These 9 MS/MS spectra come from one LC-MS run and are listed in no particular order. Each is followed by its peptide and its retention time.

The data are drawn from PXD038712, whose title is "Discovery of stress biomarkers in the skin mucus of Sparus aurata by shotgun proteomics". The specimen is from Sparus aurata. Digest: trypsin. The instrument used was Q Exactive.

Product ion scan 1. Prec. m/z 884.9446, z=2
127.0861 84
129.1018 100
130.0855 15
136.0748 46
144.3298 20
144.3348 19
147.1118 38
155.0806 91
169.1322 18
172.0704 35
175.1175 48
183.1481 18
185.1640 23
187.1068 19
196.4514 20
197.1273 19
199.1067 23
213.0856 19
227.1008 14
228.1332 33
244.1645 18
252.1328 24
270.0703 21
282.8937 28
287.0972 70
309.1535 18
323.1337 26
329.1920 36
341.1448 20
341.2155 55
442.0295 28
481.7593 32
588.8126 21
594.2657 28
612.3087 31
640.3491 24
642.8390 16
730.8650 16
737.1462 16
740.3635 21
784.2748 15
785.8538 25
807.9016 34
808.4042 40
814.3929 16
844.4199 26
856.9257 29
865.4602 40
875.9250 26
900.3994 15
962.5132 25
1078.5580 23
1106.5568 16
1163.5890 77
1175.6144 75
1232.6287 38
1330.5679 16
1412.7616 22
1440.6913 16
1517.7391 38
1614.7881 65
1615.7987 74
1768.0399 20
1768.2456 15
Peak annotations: y1 175.12, y3 329.19, y6 612.31, y8 740.36, y12 1078.56, y13 1175.61, y14 1232.63, y16^2 730.87, y17 1517.74, y18 1614.79, y18^2 807.90, b2 155.08, b3 252.13, b4 309.15, b7 594.27, b17 1440.69, a2 127.09, prec-H2O^2 875.93, internal-GEPG 341.14, y18^2 13C 808.40, y18 13C 1615.80
Matches:
1. GPPGPMGPPGLAGAPGEPGR, almost certain
RT (min): 79.9

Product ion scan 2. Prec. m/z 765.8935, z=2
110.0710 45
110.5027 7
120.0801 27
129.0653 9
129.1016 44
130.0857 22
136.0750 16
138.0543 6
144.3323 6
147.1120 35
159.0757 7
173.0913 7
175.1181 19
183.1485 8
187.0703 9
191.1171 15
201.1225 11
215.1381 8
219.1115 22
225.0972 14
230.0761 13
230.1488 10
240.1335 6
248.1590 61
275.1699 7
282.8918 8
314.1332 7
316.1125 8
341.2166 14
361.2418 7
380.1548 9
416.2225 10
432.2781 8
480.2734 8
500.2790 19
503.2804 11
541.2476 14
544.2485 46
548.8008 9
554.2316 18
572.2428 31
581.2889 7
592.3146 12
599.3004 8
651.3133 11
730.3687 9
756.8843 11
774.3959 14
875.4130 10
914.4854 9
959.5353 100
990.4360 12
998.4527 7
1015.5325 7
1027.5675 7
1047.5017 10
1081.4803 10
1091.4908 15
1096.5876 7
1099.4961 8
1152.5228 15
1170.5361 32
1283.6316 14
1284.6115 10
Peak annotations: y1 147.11, y2 248.16, y3 361.24, y4 432.28, y9 959.54, y9^2 480.27, y10 1096.59, y10^2 548.80, y11^2 592.31, y13^2 730.37, b2 219.11, b5 572.24, b9 998.45, b10 1099.50, b11 1170.54, y1-H2O 129.10, y1-NH3 130.09, y2-H2O 230.15, b5-H2O 554.23, b10-H2O 1081.48, b10-H2O^2 541.25, b11-H2O 1152.52, a2 191.12, a5 544.25, prec-H2O^2 756.88, internal-TA 173.09, internal-SL 201.12, internal-LT 215.14, internal-SH 225.10, internal-PES 314.13, internal-PESLTA 599.30, immonium H 110.07, immonium F 120.08
Matches:
1. AFESHPESLTAITK, almost certain
RT (min): 63.3

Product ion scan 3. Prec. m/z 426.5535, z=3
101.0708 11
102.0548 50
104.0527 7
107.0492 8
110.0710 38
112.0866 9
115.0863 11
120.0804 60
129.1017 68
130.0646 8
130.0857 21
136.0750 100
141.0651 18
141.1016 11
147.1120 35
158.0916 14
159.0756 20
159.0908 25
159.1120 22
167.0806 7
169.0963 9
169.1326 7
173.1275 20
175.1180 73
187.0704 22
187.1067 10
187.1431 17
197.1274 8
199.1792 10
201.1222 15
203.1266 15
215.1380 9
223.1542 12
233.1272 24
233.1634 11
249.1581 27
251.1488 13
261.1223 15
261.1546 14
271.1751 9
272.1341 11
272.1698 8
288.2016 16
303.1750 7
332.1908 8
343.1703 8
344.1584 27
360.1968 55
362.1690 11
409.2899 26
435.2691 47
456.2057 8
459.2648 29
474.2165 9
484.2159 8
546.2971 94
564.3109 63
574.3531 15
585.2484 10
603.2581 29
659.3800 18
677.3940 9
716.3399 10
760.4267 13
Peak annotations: y1 175.12, y3 360.20, y4 459.26, y5 546.30, y6 659.38, y7 760.43, b2 187.07, y1-NH3 158.09, y2-NH3 272.13, y3-NH3 343.17, a2 159.08, internal-PYT-H2O 344.16, internal-PYT 362.17, immonium R-NH3 112.09, immonium Y 136.08
Matches:
1. ADAPYTLSVANR, almost certain
RT (min): 60.3

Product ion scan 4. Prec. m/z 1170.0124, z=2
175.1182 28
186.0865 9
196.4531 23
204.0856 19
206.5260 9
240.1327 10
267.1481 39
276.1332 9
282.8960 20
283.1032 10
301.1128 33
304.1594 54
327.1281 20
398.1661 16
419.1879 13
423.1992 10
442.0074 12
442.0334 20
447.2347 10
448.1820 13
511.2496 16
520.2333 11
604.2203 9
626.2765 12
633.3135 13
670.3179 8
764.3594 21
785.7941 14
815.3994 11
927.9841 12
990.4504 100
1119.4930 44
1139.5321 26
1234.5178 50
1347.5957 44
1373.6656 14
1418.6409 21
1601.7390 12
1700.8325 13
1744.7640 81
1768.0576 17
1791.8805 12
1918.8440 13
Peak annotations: y1 175.12, y2 304.16, y3 419.19, y4 520.23, y5 633.31, y6 764.36, y8 990.45, y9 1119.49, y10 1234.52, y11 1347.60, y12 1418.64, y15 1744.76, b3 423.20, a2 267.15, internal-QG 186.09, internal-FQ 276.13, internal-QGD 301.11, internal-PDN 327.13, internal-QGDP 398.17, internal-FQGD 448.18, internal-PDNAL 511.25, internal-PDNALD 626.28
Matches:
1. FFQGDPDNALDEPEMLTDER, almost certain
RT (min): 123.9

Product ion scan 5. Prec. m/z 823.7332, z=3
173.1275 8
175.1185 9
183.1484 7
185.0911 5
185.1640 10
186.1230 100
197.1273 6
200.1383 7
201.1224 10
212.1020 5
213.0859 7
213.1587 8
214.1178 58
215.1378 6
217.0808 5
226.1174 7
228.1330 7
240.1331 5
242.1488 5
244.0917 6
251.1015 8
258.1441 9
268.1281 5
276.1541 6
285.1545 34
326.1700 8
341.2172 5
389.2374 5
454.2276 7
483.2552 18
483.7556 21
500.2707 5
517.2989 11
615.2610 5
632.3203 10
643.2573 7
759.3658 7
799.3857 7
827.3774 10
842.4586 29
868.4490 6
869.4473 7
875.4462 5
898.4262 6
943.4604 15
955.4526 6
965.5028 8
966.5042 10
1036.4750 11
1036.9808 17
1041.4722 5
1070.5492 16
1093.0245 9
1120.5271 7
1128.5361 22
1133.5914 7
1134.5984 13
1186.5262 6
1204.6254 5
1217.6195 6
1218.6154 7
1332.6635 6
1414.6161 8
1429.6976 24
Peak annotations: y2 276.15, y3 389.24, y4 517.30, y5 632.32, y7 842.46, y9 1070.55, y10 1217.62, y12 1429.70, y17^2 1036.48, y18^2 1093.02, y19^2 1128.54, b2 214.12, b3 285.15, y2-H2O 258.14, y4-NH3 500.27, b3-NH3 268.13, a2 186.12, internal-PD-CO 185.09, internal-PD 213.09, internal-QL 242.15, internal-DQ 244.09, internal-PID 326.17, internal-PIDQ 454.23, y17^2 13C 1036.98, y10 13C 1218.62
Matches:
1. NVALYNNNHPDFPMPIDQLEK, almost certain
Probably co-isolated: NVISAFGLSEDQAPAPPAVAPEER (3+, m/z 822.41): y1 175.12, y8 868.45, y9 965.50, y11 1133.59, y12 1204.63
RT (min): 125.3

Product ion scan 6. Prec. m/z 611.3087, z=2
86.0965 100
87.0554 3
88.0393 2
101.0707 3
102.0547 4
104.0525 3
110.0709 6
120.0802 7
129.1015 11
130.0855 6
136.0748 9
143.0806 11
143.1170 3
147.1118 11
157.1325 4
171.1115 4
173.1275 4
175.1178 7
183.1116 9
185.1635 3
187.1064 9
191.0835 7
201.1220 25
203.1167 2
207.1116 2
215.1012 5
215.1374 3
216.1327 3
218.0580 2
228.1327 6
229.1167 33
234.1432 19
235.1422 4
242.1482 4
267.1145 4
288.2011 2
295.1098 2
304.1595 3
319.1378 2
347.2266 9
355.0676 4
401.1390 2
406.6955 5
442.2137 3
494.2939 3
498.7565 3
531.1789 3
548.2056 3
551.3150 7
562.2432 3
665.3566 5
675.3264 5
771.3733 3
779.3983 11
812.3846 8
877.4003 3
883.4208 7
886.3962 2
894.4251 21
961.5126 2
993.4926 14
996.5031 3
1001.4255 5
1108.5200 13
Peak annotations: y1 147.11, y2 234.14, y3 347.23, y4 494.29, y5 551.32, y6 665.36, y7 779.40, y8 894.43, y9 993.49, y10 1108.52, b2 229.12, y1-H2O 129.10, y1-NH3 130.09, y2-H2O 216.13, y8-NH3 877.40, a2 201.12, internal-DV-CO 187.11, internal-DV 215.10, internal-NGF 319.14, internal-DNNG 401.14, immonium L/I 86.10, immonium N 87.06, immonium D 88.04, immonium F 120.08
Matches:
1. IDVDNNGFISK, almost certain
RT (min): 64.3

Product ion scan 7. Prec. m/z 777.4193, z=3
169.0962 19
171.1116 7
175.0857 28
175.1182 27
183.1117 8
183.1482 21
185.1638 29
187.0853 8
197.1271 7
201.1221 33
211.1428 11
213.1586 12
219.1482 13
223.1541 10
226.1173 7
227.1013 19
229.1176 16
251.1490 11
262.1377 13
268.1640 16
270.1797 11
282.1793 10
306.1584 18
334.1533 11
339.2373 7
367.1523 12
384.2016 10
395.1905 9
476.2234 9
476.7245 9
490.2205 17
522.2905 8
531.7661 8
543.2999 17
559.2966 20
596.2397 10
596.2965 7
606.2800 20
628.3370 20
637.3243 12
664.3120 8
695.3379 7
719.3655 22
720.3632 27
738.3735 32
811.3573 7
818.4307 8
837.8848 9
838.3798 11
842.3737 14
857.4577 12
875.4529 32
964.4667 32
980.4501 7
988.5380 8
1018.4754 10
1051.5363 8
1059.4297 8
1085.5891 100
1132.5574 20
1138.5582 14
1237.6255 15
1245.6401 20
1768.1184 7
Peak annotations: y1 175.12, y5 606.28, y6 719.37, y7 818.43, y8 875.45, y9 988.54, y10 1085.59, y10^2 543.30, b2 251.15, b6 637.32, b7 738.37, b9 964.47, b11 1132.56, b12 1245.64, b7-H2O 720.36, a2 223.15, internal-PA 169.10, internal-LG 171.11, internal-LS-H2O 183.11, internal-LP-CO 183.15, internal-VL-CO 185.16, internal-LS 201.12, internal-LP 211.14, internal-VL 213.16, internal-PE 227.10, internal-PLG 268.16, internal-LGV 270.18, internal-PAL 282.18, internal-PEPA 395.19
Matches:
1. HILSDATPEPALPLGVLTSENR, almost certain
RT (min): 134.3

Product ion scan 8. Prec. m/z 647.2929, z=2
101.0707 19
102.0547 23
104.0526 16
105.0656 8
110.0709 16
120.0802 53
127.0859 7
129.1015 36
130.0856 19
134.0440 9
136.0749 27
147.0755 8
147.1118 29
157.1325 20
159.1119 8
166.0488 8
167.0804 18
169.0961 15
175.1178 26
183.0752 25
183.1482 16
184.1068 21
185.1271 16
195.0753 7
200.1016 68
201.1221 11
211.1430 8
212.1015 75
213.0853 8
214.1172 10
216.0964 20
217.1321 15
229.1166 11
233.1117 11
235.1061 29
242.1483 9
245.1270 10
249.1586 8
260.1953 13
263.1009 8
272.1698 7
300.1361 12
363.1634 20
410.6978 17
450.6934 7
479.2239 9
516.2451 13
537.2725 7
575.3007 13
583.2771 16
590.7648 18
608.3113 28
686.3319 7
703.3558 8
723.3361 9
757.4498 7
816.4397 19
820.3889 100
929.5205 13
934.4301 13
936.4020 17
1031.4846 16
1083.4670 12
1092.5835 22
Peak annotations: y1 175.12, y4 537.27, y5 608.31, y6 723.34, y7 820.39, y7^2 410.70, y8 934.43, y9 1031.48, y9^2 516.25, b2 263.10, a2 235.11, immonium Q 101.07, immonium F 120.08, immonium Y 136.07
Matches:
1. DFPNPDAAQYR, highly likely
Probably co-isolated: AQYIIQGEELK (2+, m/z 646.35): y1 147.11, b2 200.10, y2 260.20, b3 363.16, y5 575.30, y6 703.36, y7 816.44, y8 929.52, y9 1092.58
RT (min): 66.0

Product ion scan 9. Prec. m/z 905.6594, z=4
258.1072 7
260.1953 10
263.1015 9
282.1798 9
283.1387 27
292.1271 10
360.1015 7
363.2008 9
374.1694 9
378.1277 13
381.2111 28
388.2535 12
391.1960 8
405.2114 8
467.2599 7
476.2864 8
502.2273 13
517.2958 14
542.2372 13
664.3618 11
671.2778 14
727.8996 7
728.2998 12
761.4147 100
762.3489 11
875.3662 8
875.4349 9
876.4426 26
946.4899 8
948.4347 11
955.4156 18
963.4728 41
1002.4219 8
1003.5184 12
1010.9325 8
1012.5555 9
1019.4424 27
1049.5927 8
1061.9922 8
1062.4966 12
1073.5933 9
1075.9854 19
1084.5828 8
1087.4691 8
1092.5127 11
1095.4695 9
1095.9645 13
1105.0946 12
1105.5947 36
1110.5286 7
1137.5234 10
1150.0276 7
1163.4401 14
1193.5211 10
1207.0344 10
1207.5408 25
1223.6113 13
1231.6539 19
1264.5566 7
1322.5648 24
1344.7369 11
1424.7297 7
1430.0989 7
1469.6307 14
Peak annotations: y2 260.20, y3 388.25, y4 517.30, y5 664.36, y6 761.41, y6^2 381.21, y7 876.44, y8 963.47, y9 1092.51, y10 1207.54, y11 1322.56, y12 1469.63, b3 283.14, b5 542.24, b6 671.28, b7 728.30, b8 875.37, b17^2 955.42, b18^2 1019.44, b19^2 1075.99, b21^2 1207.03, b25^2 1430.10, b18-NH3^2 1010.93, internal-QE 258.11, internal-FD 263.10, internal-DDE 360.10, internal-PFE 374.17, internal-FDD 378.13, internal-PFEQ 502.23
Matches:
1. PGQMQEGFGC(cam)AITNRFDQLFDDESDPFEQLK, almost certain
RT (min): 149.9